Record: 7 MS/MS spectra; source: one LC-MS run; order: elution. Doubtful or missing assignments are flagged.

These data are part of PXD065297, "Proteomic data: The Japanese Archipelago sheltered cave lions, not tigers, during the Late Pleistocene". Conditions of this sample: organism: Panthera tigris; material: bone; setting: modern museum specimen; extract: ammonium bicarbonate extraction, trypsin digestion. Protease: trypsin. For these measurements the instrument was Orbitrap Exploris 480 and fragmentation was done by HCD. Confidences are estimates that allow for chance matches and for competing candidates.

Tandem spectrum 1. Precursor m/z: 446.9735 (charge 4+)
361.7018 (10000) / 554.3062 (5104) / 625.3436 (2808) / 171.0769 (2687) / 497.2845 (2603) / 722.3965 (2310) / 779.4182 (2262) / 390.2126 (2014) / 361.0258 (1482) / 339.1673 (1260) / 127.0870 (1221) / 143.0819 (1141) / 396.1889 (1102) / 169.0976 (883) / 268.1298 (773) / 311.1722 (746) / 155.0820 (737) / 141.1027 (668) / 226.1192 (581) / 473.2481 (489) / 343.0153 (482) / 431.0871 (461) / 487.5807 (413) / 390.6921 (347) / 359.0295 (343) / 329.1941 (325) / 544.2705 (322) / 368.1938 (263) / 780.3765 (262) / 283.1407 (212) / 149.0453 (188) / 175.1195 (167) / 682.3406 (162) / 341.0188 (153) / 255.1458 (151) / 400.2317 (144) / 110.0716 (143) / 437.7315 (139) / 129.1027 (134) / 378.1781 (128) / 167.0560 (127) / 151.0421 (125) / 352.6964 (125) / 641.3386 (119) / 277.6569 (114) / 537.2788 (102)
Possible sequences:
- GPP(ox)GPP(ox)GKDGLP(ox)GHP(ox)GQR, probability 0.35
- something else, probability 0.65
Fragment annotation: 175.1195 = y1 | 473.2481 = y4 | 780.3765 = y7 | 390.6921 = y7(2+) | 682.3406 = y13(2+) | 487.5807 = y14(3+) | 544.2705 = y16(3+) | 155.0820 = b2 | 268.1298 = b3 | 127.0870 = a2 | 110.0716 = Imm-H

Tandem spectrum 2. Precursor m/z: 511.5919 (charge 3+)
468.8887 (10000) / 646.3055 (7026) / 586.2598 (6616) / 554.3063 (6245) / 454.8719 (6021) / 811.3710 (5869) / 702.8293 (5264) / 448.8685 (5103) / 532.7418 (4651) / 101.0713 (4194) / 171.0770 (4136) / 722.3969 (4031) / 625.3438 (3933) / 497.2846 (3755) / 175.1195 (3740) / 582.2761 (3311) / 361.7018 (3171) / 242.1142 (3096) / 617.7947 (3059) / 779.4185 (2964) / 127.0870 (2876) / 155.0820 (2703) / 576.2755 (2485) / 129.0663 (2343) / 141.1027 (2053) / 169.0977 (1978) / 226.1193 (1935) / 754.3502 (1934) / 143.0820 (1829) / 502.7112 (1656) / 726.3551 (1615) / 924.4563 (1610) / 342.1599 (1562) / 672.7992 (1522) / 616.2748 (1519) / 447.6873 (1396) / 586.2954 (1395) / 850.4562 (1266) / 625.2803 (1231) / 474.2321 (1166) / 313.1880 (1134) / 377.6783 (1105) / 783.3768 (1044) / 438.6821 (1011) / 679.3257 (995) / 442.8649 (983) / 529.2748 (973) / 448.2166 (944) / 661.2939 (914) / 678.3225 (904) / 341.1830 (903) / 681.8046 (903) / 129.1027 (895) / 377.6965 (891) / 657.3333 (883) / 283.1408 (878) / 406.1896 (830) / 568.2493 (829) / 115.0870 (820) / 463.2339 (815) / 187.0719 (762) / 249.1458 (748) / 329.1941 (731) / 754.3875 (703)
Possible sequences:
- DRGEAGPAGPAGPAGPR, probability 0.99
Molecular formula: C63H101N23O22
Calculated mass: 1531.7492 Da
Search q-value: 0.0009
Fragment annotation: 175.1195 = y1 | 329.1941 = y3 | 497.2846 = y5 | 249.1458 = y5(2+) | 554.3063 = y6 | 625.3438 = y7 | 722.3969 = y8 | 361.7018 = y8(2+) | 779.4185 = y9 | 850.4562 = y10 | 586.2598 = b6 | 342.1599 = b7(2+) | 754.3502 = b8 | 377.6783 = b8(2+) | 811.3710 = b9 | 406.1896 = b9(2+) | 568.2493 = b6-H2O | 726.3551 = a8 | 783.3768 = a9 | 226.1193 = internal AGP | 283.1408 = internal GPAG

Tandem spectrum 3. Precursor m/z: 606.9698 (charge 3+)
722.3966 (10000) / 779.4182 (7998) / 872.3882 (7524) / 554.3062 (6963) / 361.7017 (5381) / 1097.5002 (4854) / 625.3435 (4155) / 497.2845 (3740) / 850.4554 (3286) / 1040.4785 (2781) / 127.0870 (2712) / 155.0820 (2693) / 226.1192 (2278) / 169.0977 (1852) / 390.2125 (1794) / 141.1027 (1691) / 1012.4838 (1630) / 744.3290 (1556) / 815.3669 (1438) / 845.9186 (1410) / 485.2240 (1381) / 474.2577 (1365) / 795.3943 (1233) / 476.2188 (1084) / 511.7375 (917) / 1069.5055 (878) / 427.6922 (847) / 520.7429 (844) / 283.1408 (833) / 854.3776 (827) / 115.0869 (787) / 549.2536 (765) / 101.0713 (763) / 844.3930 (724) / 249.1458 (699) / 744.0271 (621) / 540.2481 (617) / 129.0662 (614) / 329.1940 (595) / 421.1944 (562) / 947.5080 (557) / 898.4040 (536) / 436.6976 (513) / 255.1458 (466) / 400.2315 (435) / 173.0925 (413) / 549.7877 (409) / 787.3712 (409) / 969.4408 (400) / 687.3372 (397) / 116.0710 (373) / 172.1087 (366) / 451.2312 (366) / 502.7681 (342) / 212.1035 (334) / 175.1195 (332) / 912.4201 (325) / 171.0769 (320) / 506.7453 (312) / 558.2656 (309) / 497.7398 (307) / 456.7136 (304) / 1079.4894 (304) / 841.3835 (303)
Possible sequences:
- GATGDRGEAGPAGPAGPAGPR, probability 0.99
Molecular formula: C74H119N27O27
Calculated mass: 1817.8769 Da
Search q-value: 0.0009
Fragment annotation: 175.1195 = y1 | 329.1940 = y3 | 400.2315 = y4 | 497.2845 = y5 | 249.1458 = y5(2+) | 554.3062 = y6 | 625.3435 = y7 | 722.3966 = y8 | 361.7017 = y8(2+) | 779.4182 = y9 | 390.2125 = y9(2+) | 850.4554 = y10 | 947.5080 = y11 | 474.2577 = y11(2+) | 502.7681 = y12(2+) | 795.3943 = y18(2+) | 845.9186 = y19(2+) | 129.0662 = b2 | 558.2656 = b6 | 744.3290 = b8 | 815.3669 = b9 | 872.3882 = b10 | 436.6976 = b10(2+) | 969.4408 = b11 | 485.2240 = b11(2+) | 1040.4785 = b12 | 520.7429 = b12(2+) | 1097.5002 = b13 | 549.2536 = b13(2+) | 255.1458 = y2-NH3 | 212.1035 = b3-H2O | 854.3776 = b10-H2O | 427.6922 = b10-H2O(2+) | 476.2188 = b11-H2O(2+) | 511.7375 = b12-H2O(2+) | 1079.4894 = b13-H2O | 101.0713 = a2 | 787.3712 = a9 | 844.3930 = a10 | 1012.4838 = a12 | 1069.5055 = a13 | 127.0870 = internal GP-CO | 141.1027 = internal PA-CO | 155.0820 = internal GP | 169.0977 = internal PA | 173.0925 = internal AT | 226.1192 = internal AGP | 283.1408 = internal GPAG | 451.2312 = internal PAGPAG

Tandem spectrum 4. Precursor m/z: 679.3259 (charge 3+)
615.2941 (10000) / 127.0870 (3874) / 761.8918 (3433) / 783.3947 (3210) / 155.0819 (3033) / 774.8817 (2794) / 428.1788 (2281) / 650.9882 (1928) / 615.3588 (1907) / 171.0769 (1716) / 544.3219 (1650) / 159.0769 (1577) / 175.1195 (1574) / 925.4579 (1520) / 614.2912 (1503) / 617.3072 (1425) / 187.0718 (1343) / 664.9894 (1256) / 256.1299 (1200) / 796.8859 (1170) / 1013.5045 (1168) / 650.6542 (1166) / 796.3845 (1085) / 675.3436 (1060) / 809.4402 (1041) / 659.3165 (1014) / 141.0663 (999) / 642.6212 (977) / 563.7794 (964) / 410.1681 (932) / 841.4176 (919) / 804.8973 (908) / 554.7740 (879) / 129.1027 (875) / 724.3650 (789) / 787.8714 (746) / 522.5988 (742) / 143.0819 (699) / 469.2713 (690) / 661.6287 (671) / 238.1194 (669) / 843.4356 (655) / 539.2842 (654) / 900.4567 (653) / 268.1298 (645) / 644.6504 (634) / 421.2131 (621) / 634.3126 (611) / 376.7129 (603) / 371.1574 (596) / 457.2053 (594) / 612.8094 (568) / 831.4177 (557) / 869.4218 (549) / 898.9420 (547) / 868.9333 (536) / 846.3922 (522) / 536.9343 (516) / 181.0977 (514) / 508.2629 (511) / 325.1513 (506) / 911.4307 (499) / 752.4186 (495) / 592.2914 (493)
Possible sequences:
- GEP(ox)GPTGIQGP(ox)P(ox)GPAGEEGKR, probability 0.40
- something else, probability 0.60
Fragment annotation: 175.1195 = y1 | 675.3436 = y6 | 843.4356 = y8 | 900.4567 = y9 | 1013.5045 = y10 | 563.7794 = y11(2+) | 592.2914 = y12(2+) | 868.9333 = y18(2+) | 925.4579 = y19(2+) | 617.3072 = y19(3+) | 187.0718 = b2 | 554.7740 = y11-H2O(2+) | 831.4177 = y17-H2O(2+) | 159.0769 = a2 | 238.1194 = internal GPT-H2O | 256.1299 = internal GPT | 268.1298 = internal P(ox)GP | 539.2842 = internal P(ox)GPTGI

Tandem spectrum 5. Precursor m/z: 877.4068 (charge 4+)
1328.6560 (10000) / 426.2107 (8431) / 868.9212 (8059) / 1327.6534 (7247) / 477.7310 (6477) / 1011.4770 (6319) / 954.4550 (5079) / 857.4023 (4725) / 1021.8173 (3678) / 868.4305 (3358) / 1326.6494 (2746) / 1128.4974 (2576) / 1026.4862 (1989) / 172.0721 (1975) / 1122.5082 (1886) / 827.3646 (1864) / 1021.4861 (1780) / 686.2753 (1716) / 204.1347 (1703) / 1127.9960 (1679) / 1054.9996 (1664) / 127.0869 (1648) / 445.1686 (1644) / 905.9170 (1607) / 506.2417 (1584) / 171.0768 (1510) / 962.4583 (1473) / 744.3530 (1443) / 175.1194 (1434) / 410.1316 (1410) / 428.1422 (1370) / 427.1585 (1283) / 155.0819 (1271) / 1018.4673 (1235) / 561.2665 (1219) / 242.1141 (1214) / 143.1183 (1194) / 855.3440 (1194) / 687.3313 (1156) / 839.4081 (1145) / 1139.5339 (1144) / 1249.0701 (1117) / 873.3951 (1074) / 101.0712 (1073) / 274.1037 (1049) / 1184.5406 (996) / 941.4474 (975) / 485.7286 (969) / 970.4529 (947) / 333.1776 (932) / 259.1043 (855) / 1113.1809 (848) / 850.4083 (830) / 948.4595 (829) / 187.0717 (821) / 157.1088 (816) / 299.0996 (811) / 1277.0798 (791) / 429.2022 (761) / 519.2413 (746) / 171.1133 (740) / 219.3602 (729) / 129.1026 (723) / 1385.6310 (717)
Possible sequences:
- GNSGEP(ox)GAP(ox)GNKGDTGAKGEP(ox)GP(ox)TGIQGPP(ox)GPAGEEGK, probability 0.40
- something else, probability 0.60
Fragment annotation: 204.1347 = y2 | 333.1776 = y3 | 519.2413 = y5 | 687.3313 = y7 | 744.3530 = y8 | 857.4023 = y9 | 429.2022 = y9(2+) | 954.4550 = y10 | 477.7310 = y10(2+) | 1011.4770 = y11 | 506.2417 = y11(2+) | 1139.5339 = y12 | 1021.4861 = y33(3+) | 172.0721 = b2 | 259.1043 = b3 | 445.1686 = b5 | 686.2753 = b8 | 1127.9960 = b25(2+) | 1184.5406 = b26(2+) | 1277.0798 = b28(2+) | 129.1026 = y1-H2O | 1122.5082 = y12-NH3 | 561.2665 = y12-H2O(2+) | 299.0996 = b4-NH3 | 427.1585 = b5-H2O | 428.1422 = b5-NH3 | 242.1141 = internal P(ox)GA | 274.1037 = internal SGE | 101.0712 = Imm-Q | 1021.8173 = y33(3+) iso1 | 1128.4974 = b25(2+) iso1

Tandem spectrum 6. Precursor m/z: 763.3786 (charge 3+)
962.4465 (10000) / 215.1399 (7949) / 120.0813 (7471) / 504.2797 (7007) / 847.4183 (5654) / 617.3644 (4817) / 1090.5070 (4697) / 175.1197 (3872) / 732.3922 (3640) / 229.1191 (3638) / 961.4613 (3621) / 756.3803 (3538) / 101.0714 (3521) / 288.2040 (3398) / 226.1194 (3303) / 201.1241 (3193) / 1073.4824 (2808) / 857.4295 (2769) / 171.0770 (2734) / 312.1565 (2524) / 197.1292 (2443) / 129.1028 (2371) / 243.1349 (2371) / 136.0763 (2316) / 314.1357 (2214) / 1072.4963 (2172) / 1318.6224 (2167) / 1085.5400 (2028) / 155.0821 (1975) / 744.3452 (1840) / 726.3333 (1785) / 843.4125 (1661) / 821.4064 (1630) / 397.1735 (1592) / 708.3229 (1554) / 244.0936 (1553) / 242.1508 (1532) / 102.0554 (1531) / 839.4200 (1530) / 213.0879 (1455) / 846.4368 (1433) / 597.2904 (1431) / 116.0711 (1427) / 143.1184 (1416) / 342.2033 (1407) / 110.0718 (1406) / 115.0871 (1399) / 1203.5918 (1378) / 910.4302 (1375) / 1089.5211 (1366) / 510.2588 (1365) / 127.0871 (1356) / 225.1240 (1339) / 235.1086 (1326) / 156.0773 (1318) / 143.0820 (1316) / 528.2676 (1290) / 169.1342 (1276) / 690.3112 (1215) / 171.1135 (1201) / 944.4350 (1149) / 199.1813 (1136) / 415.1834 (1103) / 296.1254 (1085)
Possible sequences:
- EISPDTTLLDLQN(deam)N(deam)DISELR, probability 0.60
- EISPDTTLLDLQ(deam)NN(deam)DISELR, probability 0.30
The fragments leave the site open.
Fragment annotation for the first candidate: 175.1197 = y1 | 288.2040 = y2 | 504.2797 = y4 | 617.3644 = y5 | 732.3922 = y6 | 847.4183 = y7 | 962.4465 = y8 | 1090.5070 = y9 | 1203.5918 = y10 | 1318.6224 = y11 | 243.1349 = b2 | 744.3452 = b7 | 857.4295 = b8 | 1085.5400 = b10 | 944.4350 = y8-H2O | 1072.4963 = y9-H2O | 1073.4824 = y9-NH3 | 225.1240 = b2-H2O | 312.1565 = b3-H2O | 726.3333 = b7-H2O | 839.4200 = b8-H2O | 102.0554 = a1 | 215.1399 = a2 | 201.1241 = internal IS | 213.0879 = internal PD | 229.1191 = internal LD | 242.1508 = internal LQ | 244.0936 = internal QN(deam) | 296.1254 = internal PDT-H2O | 314.1357 = internal PDT | 342.2033 = internal LLD | 415.1834 = internal PDTT | 528.2676 = internal PDTTL | 101.0714 = Imm-Q

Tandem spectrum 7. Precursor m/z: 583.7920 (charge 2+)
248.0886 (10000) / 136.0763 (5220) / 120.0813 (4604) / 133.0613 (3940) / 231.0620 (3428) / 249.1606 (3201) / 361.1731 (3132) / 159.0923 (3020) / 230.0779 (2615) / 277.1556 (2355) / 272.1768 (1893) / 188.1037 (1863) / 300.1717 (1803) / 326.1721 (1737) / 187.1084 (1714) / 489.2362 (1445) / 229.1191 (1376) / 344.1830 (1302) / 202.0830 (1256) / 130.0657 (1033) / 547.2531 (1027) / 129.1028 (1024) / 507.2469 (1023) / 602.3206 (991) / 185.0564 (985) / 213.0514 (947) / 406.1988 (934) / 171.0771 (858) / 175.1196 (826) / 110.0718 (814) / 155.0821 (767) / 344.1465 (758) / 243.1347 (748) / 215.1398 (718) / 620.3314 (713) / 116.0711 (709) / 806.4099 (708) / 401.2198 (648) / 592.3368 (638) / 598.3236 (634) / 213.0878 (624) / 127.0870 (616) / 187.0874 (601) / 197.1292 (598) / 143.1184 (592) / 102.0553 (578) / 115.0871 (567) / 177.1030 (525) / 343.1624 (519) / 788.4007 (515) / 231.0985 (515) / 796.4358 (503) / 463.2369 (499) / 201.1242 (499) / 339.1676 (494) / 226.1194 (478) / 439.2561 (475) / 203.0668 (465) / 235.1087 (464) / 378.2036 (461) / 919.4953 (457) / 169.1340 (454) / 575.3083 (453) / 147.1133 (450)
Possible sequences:
- YLETLWLDN, probability 0.99
Molecular formula: C55H79N11O17
Calculated mass: 1165.5655 Da
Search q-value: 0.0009
Fragment annotation: 133.0613 = y1 | 248.0886 = y2 | 361.1731 = y3 | 547.2531 = y4 | 277.1556 = b2 | 406.1988 = b3 | 507.2469 = b4 | 620.3314 = b5 | 806.4099 = b6 | 919.4953 = b7 | 230.0779 = y2-H2O | 231.0620 = y2-NH3 | 343.1624 = y3-H2O | 344.1465 = y3-NH3 | 489.2362 = b4-H2O | 602.3206 = b5-H2O | 788.4007 = b6-H2O | 249.1606 = a2 | 378.2036 = a3 | 592.3368 = a5 | 197.1292 = internal TL-H2O | 201.1242 = internal LD-CO | 213.0878 = internal ET-H2O | 215.1398 = internal TL | 229.1191 = internal LD | 231.0985 = internal ET | 243.1347 = internal LE | 272.1768 = internal LW-CO | 300.1717 = internal LW | 326.1721 = internal LET-H2O | 344.1830 = internal LET | 401.2198 = internal TLW | 102.0553 = Imm-E | 136.0763 = Imm-Y | 159.0923 = Imm-W